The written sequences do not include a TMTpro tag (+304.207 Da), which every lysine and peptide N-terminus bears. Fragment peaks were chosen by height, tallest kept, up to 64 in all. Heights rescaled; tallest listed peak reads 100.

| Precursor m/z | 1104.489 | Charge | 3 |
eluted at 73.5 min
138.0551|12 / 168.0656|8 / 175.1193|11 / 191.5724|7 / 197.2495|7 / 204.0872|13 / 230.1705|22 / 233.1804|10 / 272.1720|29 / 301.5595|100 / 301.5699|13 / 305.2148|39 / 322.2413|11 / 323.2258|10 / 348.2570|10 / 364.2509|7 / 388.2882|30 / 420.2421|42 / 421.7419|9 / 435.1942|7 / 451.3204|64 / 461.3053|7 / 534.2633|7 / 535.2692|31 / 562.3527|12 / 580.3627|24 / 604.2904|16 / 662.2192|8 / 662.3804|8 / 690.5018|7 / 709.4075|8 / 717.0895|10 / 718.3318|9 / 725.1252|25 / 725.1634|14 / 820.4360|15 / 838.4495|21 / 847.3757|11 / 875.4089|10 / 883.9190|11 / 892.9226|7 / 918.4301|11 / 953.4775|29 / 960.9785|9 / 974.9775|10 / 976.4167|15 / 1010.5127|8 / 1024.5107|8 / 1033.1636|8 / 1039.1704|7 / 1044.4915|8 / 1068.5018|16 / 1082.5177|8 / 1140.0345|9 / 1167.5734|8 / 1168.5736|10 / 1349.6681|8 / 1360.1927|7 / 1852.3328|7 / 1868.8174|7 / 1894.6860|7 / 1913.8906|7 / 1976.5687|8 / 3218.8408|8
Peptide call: DDS(+79.97)NEEENKDS(+79.97)LVDDEEEK
Confidence: almost certain
PTMs: phosphorylation on S3 and phosphorylation on S11
Theoretical neutral mass: 3310.4473 Da
Cleavages seen: 9 of 18
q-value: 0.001
Organism: Mus musculus
Labelled peaks:
138.0551|12 n/a / 168.0656|8 n/a / 175.1193|11 n/a / 191.5724|7 n/a / 197.2495|7 n/a / 204.0872|13 n/a / 230.1705|22 n/a / 233.1804|10 n/a / 272.1720|29 n/a / 301.5595|100 n/a / 301.5699|13 n/a / 305.2148|39 intact tag / 322.2413|11 n/a / 323.2258|10 n/a / 348.2570|10 n/a / 364.2509|7 n/a / 388.2882|30 n/a / 420.2421|42 b1 / 421.7419|9 n/a / 435.1942|7 n/a / 451.3204|64 y1 / 461.3053|7 n/a / 534.2633|7 n/a / 535.2692|31 b2 / 562.3527|12 y2-H2O / 580.3627|24 y2 / 604.2904|16 b3-H3PO4 / 662.2192|8 n/a / 662.3804|8 int(NKD) / 690.5018|7 n/a / 709.4075|8 y3 / 717.0895|10 n/a / 718.3318|9 b4-H3PO4 / 725.1252|25 n/a / 725.1634|14 n/a / 820.4360|15 y4-H2O / 838.4495|21 y4 / 847.3757|11 b5-H3PO4 / 875.4089|10 n/a / 883.9190|11 b10-H3PO4²⁺ / 892.9226|7 n/a / 918.4301|11 n/a / 953.4775|29 y5 / 960.9785|9 n/a / 974.9775|10 n/a / 976.4167|15 b6-H3PO4 / 1010.5127|8 n/a / 1024.5107|8 n/a / 1033.1636|8 n/a / 1039.1704|7 n/a / 1044.4915|8 n/a / 1068.5018|16 y6 / 1082.5177|8 n/a / 1140.0345|9 n/a / 1167.5734|8 y7 / 1168.5736|10 y7+i / 1349.6681|8 y9-H3PO4 / 1360.1927|7 n/a / 1852.3328|7 n/a / 1868.8174|7 n/a / 1894.6860|7 n/a / 1913.8906|7 n/a / 1976.5687|8 n/a / 3218.8408|8 n/a

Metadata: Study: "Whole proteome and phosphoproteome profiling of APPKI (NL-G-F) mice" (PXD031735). Sample source (organism): Mus musculus. Experimental condition: material: brain. The peptides result from digestion with trypsin. MS/MS on Q Exactive HF, fragmentation by HCD.